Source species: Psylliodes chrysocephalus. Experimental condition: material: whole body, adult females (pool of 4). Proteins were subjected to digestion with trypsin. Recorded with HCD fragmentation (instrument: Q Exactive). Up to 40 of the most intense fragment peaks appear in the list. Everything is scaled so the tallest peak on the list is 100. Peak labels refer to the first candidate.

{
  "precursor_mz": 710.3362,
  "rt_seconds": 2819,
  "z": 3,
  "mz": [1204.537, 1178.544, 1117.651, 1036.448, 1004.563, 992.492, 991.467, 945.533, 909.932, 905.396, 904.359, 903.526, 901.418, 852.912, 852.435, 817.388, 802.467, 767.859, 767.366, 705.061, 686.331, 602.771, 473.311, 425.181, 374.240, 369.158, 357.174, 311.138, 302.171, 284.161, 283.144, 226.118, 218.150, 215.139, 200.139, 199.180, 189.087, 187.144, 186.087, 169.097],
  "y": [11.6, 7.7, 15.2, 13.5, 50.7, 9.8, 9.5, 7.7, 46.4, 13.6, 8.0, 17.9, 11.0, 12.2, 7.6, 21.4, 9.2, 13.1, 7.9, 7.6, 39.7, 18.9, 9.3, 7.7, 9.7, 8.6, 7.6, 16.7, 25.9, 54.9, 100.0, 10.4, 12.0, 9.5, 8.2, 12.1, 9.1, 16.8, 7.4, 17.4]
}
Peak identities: y2 = 218.150, y10 = 1178.544, y14^2+ = 767.859, y15^2+ = 817.388, y16^2+ = 852.912, y17^2+ = 909.932, y18^2+ = 991.467, b2 = 311.138, b3 = 425.181, y2-H2O = 200.139, y17-NH3^2+ = 901.418, a2 = 283.144, internal-AVDA = 357.174
Candidate: FYNAVDAAVKDEC[Carbamidomethyl]AELN[Deamidated]KA
P(correct): 85%
Competing matches: none close
PTMs: carbamidomethylation on C13 and deamidation on N17 | Chemical formula: C92H141N23O33S | Explained intensity: 39% | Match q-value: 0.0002 | Protein: Uncharacterized protein (PSYICH_LOCUS2365, A0A9P0CK82) | Protein positions: 213-231